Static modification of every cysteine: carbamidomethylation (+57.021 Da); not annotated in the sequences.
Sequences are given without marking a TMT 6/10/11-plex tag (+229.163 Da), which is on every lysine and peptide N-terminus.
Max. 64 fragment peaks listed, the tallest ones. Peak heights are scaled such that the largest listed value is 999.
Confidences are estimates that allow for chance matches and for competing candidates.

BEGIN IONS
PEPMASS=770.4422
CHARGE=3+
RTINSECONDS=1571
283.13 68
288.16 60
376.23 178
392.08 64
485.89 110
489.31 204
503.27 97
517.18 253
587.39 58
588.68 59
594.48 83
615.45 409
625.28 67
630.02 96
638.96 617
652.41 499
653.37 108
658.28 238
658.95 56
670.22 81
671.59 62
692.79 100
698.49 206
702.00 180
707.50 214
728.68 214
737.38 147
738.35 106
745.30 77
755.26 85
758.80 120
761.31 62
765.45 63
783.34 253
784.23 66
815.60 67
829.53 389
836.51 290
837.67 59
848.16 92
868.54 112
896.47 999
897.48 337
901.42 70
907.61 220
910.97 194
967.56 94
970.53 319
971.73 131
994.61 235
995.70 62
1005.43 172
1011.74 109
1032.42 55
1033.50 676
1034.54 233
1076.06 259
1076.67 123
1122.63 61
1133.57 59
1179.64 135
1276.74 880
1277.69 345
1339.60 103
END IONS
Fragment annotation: 376.23 (y1) | 489.31 (y2) | 517.18 (b8^2) | 587.39 (a4) | 594.48 (b10^2) | 615.45 (b4) | 630.02 (y10-H2O^2) | 638.96 (y10^2) | 652.41 (y3) | 653.37 (y3 M+1) | 658.28 (b11^2) | 692.79 (b12-H2O^2) | 698.49 (y11-H2O^2) | 702.00 (b12^2) | 707.50 (y11^2) | 737.38 (b13^2) | 765.45 (y4) | 783.34 (b6) | 784.23 (b6 M+1) | 829.53 (b15^2) | 836.51 (y5) | 837.67 (y5 M+1) | 848.16 (y14^2) | 896.47 (b7) | 897.48 (b7 M+1) | 907.61 (y6) | 910.97 (b16^2) | 967.56 (b17^2) | 994.61 (y7) | 995.70 (y7 M+1) | 1033.50 (b8) | 1034.54 (b8 M+1) | 1122.63 (y8) | 1179.64 (y9) | 1276.74 (y10) | 1277.69 (y10 M+1)
Peptide candidates:
* AEANPALHPGQSAAIYLK, probability 99%
Modifications: only the fixed ones | Calculated mass: 2308.2945 Da | Protein: Phenylalanine--tRNA ligase beta subunit (pheT, Q8XE32) | Species: Escherichia coli | Neutral mass: 2308.305 Da

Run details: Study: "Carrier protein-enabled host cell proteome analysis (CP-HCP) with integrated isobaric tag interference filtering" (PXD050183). Organism: Escherichia coli. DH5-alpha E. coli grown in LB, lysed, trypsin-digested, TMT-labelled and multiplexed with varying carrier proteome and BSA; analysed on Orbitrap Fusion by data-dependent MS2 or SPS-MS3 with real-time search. Recorded for this sample: strain: DH5-alpha; material: cell lysate digest; medium: LB broth. The proteins were cleaved with trypsin. Instrument: Orbitrap Fusion, CID. Fragment masses are of low resolution, good to about 0.5 m/z.